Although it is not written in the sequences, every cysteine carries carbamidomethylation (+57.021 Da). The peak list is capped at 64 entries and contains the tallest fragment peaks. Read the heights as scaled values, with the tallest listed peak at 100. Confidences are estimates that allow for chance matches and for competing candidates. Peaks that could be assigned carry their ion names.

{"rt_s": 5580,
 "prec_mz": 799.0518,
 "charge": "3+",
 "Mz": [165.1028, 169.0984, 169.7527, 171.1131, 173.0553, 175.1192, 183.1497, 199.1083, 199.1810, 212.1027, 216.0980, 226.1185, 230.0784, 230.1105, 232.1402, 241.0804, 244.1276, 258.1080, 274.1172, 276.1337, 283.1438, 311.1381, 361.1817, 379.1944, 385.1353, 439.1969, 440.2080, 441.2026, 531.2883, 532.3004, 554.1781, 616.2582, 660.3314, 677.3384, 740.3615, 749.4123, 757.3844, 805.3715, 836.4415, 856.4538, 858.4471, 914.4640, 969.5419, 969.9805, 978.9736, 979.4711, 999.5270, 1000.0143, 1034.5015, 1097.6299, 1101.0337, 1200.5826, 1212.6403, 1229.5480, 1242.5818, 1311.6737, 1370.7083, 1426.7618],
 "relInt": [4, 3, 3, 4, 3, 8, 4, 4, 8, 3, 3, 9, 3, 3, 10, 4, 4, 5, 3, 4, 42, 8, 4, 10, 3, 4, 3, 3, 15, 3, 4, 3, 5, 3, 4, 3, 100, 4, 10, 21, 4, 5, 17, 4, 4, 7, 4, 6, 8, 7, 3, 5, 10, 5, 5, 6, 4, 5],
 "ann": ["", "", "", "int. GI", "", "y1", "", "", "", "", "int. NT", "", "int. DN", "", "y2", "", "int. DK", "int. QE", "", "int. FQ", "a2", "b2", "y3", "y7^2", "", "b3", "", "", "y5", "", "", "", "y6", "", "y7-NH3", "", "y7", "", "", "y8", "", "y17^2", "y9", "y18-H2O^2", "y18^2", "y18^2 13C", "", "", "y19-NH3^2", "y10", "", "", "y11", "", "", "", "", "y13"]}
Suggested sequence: YFQEDNTAN(+0.98)VDKLVPEGIEGR
Confidence: probable, 85%
Alternatives: YFQEDN(+0.98)TANVDKLVPEGIEGR (unlikely, 10%)
Modified residues: deamidation on N9
Calculated mass: 2394.1339 Da
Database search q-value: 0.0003
Protein: Inosine-5'-monophosphate dehydrogenase (guaB, Q1LND2)
Residues: 400-420
Measured neutral mass: 2394.134 Da

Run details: This one is from Cupriavidus metallidurans CH34. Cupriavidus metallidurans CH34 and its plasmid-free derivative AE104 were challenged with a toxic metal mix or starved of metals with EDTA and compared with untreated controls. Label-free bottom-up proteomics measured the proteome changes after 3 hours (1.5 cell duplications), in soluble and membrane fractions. Experimental condition: medium: Tris-buffered mineral salt medium with sodium gluconate. Protein cleavage by trypsin. Fragmentation: HCD; instrument: Orbitrap Exploris 480.